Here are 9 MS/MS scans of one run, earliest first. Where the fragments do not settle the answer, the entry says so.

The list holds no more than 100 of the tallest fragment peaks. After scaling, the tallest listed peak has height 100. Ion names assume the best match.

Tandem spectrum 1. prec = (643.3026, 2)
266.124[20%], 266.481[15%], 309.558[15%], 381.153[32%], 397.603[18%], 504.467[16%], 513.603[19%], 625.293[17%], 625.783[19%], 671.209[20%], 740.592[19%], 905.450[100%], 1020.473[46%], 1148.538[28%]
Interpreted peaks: 905.45 is y8, 1020.47 is y9, 1148.54 is y10, 266.12 is b2, 381.15 is b3
Match: HQDPQSVSMTR, good
Modified residues: none | Formula: C51H84N18O19S | Precursor error: +2.0 ppm | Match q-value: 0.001

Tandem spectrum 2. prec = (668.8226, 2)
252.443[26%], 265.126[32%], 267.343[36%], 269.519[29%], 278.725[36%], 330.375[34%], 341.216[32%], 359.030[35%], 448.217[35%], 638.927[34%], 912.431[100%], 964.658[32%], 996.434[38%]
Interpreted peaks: 341.22 is y3, 912.43 is y8, 996.43 is b9
Match: SSLHPSEEEPPK, tentative

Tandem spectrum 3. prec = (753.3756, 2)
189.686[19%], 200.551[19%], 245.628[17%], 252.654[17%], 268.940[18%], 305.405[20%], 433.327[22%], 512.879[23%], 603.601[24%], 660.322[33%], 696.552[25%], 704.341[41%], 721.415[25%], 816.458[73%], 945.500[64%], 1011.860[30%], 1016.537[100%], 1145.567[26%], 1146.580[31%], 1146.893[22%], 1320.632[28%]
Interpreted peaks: 816.46 is y7, 945.50 is y8, 1016.54 is y9, 660.32 is y12++
Match: VSSSEAESSELRPK, good
Modified residues: none | Formula: C61H104N18O26 | Precursor error: -0.2 ppm | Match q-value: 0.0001

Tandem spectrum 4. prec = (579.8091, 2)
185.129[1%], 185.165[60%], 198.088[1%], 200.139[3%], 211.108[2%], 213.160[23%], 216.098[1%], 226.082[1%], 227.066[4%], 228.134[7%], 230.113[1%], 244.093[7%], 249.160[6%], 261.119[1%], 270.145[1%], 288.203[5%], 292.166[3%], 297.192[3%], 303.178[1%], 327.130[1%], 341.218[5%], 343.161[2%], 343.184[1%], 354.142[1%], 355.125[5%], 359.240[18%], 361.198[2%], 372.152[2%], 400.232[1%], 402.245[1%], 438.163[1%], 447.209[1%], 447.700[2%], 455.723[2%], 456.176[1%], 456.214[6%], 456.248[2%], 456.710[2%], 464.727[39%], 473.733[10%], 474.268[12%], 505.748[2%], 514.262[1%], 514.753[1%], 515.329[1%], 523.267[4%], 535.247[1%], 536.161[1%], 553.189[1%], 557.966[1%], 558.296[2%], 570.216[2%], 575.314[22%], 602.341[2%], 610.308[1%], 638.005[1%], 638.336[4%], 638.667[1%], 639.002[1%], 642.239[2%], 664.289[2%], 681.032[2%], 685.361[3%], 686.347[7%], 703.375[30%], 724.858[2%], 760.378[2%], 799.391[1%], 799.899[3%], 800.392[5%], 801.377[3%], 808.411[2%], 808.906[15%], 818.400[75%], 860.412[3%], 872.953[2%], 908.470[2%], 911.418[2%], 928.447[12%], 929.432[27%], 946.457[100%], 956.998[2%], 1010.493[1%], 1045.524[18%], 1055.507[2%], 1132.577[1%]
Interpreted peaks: 288.20 is y2, 359.24 is y3, 474.27 is y4, 575.31 is y5, 703.38 is y6, 818.40 is y7, 946.46 is y8, 473.73 is y8++, 1045.52 is y9, 523.27 is y9++, 213.16 is b2, 341.22 is b3, 456.25 is b4, 686.35 is y6-NH3, 343.18 is y6-H2O++, 801.38 is y7-NH3, 928.45 is y8-H2O, 929.43 is y8-NH3, 464.73 is y8-H2O++, 514.26 is y9-H2O++, 514.75 is y9-NH3++, 185.17 is a2, 185.13 is internal AL, 200.14 is internal VQ-CO, 216.10 is internal QD-CO, 228.13 is internal VQ, 230.11 is internal QT, 244.09 is internal QD, 343.16 is internal VQD, 372.15 is internal QDQ
Match: IVQDQTDALR, firm
Modified residues: none | Formula: C48H83N15O18 | Precursor error: -0.3 ppm | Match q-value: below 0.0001

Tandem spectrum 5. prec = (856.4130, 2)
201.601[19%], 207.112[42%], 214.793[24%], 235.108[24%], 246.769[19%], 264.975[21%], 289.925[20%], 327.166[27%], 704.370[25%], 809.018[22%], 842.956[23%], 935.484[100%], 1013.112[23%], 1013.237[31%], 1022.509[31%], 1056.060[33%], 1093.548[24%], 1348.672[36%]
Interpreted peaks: 935.48 is y9, 1022.51 is y10, 1093.55 is y11, 1348.67 is y14, 235.11 is b2, 207.11 is a2, 327.17 is internal PSAA
Match: AYEPSAASPTAPSYATK, good
Modified residues: none | Formula: C76H114N18O27 | Precursor error: +0.8 ppm | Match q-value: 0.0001

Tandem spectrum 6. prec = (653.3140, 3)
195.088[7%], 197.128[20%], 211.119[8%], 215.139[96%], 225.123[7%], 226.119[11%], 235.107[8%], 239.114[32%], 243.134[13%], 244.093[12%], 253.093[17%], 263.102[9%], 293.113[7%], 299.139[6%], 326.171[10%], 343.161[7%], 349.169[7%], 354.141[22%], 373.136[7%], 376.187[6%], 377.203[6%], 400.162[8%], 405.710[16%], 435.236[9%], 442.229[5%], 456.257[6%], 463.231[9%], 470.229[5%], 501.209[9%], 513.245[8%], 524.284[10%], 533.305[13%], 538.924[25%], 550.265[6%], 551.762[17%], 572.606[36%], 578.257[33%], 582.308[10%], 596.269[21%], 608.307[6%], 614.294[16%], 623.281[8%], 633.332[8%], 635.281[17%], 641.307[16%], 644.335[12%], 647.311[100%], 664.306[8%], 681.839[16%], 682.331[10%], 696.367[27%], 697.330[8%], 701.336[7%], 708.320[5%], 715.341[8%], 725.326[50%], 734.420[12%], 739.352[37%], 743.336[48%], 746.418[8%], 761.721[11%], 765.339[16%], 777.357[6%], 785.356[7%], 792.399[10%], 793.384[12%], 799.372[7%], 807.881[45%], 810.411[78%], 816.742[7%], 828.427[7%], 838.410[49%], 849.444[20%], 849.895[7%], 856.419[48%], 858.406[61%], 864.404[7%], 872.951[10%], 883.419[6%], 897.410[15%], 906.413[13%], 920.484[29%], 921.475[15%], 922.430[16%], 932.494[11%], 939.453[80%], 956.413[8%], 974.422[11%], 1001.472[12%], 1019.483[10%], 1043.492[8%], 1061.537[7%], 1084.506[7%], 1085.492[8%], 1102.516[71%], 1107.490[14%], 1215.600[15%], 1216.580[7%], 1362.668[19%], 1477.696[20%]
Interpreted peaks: 377.20 is y3, 533.31 is y4, 696.37 is y5, 810.41 is y6, 405.71 is y6++, 939.45 is y7, 470.23 is y7++, 1102.52 is y8, 551.76 is y8++, 1215.60 is y9, 608.31 is y9++, 1362.67 is y10, 681.84 is y10++, 1477.70 is y11, 739.35 is y11++, 807.88 is y12++, 538.92 is y12+++, 858.41 is y13++, 572.61 is y13+++, 243.13 is b2, 596.27 is b5, 743.34 is b6, 856.42 is b7, 1019.48 is b8, 906.41 is b14++, 792.40 is y6-H2O, 793.38 is y6-NH3, 922.43 is y7-NH3, 1084.51 is y8-H2O, 1085.49 is y8-NH3, 799.37 is y12-NH3++, 849.90 is y13-NH3++, 225.12 is b2-H2O, 326.17 is b3-H2O, 463.23 is b4-H2O, 578.26 is b5-H2O, 725.33 is b6-H2O, 838.41 is b7-H2O, 1001.47 is b8-H2O, 623.28 is b10-NH3++, 897.41 is b14-H2O++, 215.14 is a2, 715.34 is a6, 828.43 is a7, 647.31 is prec-H2O+++, 211.12 is internal TH-CO, 235.11 is internal DF-CO, 239.11 is internal TH, 244.09 is internal EN, 253.09 is internal HD, 263.10 is internal DF, 293.11 is internal YE, 354.14 is internal THD, 376.19 is internal DFL, 400.16 is internal HDF, 501.21 is internal THDF, 513.25 is internal HDFL, 550.27 is internal YRTE
Match: EITHDFLYENYRTEK, firm
Modified residues: none | Formula: C88H128N22O29 | Precursor error: -0.8 ppm | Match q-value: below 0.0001

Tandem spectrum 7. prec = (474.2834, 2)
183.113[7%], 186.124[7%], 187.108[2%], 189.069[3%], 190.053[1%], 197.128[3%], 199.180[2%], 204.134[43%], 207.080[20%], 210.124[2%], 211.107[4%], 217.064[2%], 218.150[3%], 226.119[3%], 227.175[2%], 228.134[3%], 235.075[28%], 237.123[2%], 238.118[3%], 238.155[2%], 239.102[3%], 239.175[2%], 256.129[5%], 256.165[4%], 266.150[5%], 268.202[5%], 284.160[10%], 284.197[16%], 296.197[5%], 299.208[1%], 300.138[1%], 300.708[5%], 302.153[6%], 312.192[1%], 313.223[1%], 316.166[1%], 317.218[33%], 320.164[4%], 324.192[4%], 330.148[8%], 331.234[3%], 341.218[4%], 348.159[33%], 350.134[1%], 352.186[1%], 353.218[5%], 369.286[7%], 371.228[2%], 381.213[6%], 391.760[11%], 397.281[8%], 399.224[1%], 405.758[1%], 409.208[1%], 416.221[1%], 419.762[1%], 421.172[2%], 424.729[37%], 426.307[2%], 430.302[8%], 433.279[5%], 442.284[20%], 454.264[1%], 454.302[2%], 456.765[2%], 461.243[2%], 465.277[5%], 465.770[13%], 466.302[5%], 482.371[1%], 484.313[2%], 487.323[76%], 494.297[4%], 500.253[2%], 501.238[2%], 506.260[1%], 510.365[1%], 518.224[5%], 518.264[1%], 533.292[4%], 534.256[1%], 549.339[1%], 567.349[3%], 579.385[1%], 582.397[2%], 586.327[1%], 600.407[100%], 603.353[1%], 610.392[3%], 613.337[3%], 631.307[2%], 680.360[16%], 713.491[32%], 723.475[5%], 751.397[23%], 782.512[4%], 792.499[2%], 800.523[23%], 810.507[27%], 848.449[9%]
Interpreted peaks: 204.13 is y2, 317.22 is y3, 430.30 is y4, 487.32 is y5, 600.41 is y6, 300.71 is y6++, 713.49 is y7, 800.52 is y8, 235.08 is b2, 348.16 is b3, 461.24 is b4, 518.26 is b5, 186.12 is y2-H2O, 187.11 is y2-NH3, 299.21 is y3-H2O, 782.51 is y8-H2O, 391.76 is y8-H2O++, 217.06 is b2-H2O, 284.16 is b3-CH4SO, 330.15 is b3-H2O, 454.26 is b5-CH4SO, 500.25 is b5-H2O, 567.35 is b6-CH4SO, 613.34 is b6-H2O, 207.08 is a2, 320.16 is a3, 442.28 is prec-CH4SO++, 465.28 is prec-H2O++, 465.77 is prec-NH3++, 199.18 is internal IL-CO, 227.18 is internal IL, 284.20 is internal ILG, 341.22 is internal GLLG, 371.23 is internal SILG, 397.28 is internal ILGL
Match: M[+15.9949]SILGLLGK, firm
Modified residues: oxidation on M1 | Formula: C42H78N10O12S | Precursor error: +0.1 ppm | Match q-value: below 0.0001

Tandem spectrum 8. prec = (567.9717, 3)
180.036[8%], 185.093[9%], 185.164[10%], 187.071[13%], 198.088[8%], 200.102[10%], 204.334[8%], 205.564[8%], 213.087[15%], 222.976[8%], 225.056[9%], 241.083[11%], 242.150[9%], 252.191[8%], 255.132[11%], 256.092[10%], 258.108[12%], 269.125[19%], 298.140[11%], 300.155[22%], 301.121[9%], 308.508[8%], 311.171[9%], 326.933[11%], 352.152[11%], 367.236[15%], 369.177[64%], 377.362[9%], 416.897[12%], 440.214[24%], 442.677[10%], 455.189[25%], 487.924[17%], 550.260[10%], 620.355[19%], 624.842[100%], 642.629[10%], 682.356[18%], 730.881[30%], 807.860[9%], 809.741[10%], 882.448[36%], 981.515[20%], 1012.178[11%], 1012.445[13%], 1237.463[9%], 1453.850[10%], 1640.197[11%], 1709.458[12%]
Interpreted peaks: 620.36 is y5, 882.45 is y7, 981.52 is y8, 624.84 is y11++, 682.36 is y12++, 730.88 is y13++, 242.15 is b3, 367.24 is internal PGLV
Match: GALPDPGLVFDSVMKR, good
Modified residues: none | Formula: C76H124N20O22S | Precursor error: +0.8 ppm | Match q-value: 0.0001

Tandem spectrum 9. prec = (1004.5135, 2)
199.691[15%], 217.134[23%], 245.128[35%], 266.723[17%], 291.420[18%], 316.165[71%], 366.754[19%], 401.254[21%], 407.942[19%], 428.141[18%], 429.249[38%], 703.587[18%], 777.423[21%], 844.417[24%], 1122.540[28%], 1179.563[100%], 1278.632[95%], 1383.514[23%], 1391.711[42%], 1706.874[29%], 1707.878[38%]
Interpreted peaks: 777.42 is y7, 1122.54 is y10, 1179.56 is y11, 1278.63 is y12, 1391.71 is y13, 1706.87 is y16, 217.13 is internal PF-CO, 245.13 is internal PF, 316.17 is internal PFA, 429.25 is internal PFAI, 1707.88 is y16 M+1
Match: GLMPFAIVGSEEFVEIGGR, good
Modified residues: none | Formula: C91H142N22O27S | Precursor error: -0.5 ppm | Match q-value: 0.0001

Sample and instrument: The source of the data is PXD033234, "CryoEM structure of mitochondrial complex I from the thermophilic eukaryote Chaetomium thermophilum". The analysed material came from Thermochaetoides thermophila. Peptides were generated by digestion with trypsin. The mass spectrometer used was Orbitrap Fusion Lumos, with HCD as the fragmentation method.